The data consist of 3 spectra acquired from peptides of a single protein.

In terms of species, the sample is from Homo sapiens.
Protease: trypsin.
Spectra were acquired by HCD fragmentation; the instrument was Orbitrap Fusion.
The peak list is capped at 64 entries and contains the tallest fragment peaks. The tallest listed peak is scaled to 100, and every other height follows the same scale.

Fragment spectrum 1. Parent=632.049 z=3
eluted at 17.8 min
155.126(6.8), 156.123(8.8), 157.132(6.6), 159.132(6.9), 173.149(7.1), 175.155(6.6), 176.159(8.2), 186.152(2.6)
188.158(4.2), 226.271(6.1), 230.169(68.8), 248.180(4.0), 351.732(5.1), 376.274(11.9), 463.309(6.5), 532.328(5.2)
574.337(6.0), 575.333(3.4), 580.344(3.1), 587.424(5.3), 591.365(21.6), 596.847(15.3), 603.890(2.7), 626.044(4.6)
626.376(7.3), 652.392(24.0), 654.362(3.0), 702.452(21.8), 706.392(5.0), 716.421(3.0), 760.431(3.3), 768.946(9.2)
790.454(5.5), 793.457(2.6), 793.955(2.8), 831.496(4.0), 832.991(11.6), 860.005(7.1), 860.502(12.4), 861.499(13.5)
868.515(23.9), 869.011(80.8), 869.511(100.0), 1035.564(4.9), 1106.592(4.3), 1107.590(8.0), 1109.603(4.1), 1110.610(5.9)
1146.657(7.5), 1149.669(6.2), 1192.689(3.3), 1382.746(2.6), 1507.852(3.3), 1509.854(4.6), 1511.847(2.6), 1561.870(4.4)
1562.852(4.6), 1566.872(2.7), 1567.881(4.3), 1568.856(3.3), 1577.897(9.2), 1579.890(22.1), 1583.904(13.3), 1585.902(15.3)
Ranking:
  (tmt)-K(tmt)DEK(tmt)DQSK(tmt), very strong
Explained peaks:
  376.274 y1
  463.309 y2
  591.365 y3
  706.392 y4
  532.328 y5++
  1192.689 y6
  596.847 y6++
  654.362 y7++
  587.424 b1
  702.452 b2
  351.732 b2++
  831.496 b3
  652.392 b5++
  716.421 b6++
  574.337 y3-NH3
  626.044 p-H2O+++
  626.376 p-NH3+++
  230.169 intact tag

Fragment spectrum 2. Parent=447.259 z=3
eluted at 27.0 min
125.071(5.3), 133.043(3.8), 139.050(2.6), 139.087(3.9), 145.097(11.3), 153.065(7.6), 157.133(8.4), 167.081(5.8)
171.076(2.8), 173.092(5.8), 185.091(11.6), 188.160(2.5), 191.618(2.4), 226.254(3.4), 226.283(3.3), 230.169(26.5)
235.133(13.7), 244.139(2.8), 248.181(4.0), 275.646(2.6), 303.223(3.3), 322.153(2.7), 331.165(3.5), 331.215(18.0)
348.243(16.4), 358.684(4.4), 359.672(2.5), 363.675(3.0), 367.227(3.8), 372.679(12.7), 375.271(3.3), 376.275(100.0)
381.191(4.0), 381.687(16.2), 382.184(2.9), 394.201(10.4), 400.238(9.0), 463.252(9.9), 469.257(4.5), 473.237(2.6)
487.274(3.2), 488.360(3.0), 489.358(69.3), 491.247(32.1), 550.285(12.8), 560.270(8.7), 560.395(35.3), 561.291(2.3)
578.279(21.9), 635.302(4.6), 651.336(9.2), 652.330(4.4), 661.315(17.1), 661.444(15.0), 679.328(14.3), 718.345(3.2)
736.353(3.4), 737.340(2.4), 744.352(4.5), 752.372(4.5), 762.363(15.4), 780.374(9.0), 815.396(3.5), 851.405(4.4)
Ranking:
  (tmt)-TC(cam)STTALK(tmt), very strong
Explained peaks:
  376.275 y1
  489.358 y2
  560.395 y3
  661.444 y4
  331.215 b1
  491.247 b2
  578.279 b3
  679.328 b4
  780.374 b5
  851.405 b6
  473.237 b2-H2O
  560.270 b3-H2O
  661.315 b4-H2O
  762.363 b5-H2O
  303.223 a1
  463.252 a2
  550.285 a3
  651.336 a4
  145.097 internal TA-CO
  173.092 internal TA
  133.043 imm C(cam)
  230.169 intact tag

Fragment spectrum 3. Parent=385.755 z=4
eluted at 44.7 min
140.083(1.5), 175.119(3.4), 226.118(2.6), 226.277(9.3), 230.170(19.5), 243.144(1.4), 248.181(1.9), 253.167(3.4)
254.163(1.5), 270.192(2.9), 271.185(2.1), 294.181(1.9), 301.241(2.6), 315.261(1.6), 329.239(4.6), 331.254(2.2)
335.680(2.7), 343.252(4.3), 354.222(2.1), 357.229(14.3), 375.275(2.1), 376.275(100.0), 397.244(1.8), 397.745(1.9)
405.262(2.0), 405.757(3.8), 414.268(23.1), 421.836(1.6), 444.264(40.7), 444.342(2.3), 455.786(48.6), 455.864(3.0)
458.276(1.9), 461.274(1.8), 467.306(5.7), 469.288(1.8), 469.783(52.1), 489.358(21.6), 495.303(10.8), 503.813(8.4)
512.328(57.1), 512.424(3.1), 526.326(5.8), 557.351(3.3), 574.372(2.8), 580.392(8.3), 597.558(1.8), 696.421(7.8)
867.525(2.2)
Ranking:
  (tmt)-VDIRPQLLK(tmt), very strong
Explained peaks:
  376.275 y1
  489.358 y2
  329.239 b1
  444.264 b2
  557.351 b3
  357.229 b4++
  405.757 b5++
  469.783 b6++
  526.326 b7++
  696.421 b4-NH3
  397.244 b5-NH3++
  461.274 b6-NH3++
  301.241 a1
  226.118 internal PQ
  270.192 internal IR
  495.303 internal IRPQ
  230.170 intact tag

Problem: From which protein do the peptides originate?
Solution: Heterochromatin protein 1-binding protein 3 (HP1BP3, Q5SSJ5).

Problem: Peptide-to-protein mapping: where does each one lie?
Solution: KDEKDQSK (116-123), VDIRPQLLK (294-302), TCSTTALK (358-365).

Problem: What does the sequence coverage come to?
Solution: 25/553 residues (5%).